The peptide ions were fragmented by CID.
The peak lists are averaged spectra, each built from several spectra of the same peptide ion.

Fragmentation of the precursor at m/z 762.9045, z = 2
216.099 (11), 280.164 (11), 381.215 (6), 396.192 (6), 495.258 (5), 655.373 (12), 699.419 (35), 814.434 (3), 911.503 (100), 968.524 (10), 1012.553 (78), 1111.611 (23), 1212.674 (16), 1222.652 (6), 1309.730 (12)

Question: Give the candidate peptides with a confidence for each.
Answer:
1. TNPTVTPDLSINPR, probability 99%

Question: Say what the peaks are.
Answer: 216.099 = b2 | 396.192 = b4-H2O | 495.258 = b5-H2O | 655.373 = y12 2+ | 699.419 = y6 | 814.434 = y7 | 911.503 = y8 | 1012.553 = y9 | 1111.611 = y10 | 1212.674 = y11 | 1309.730 = y12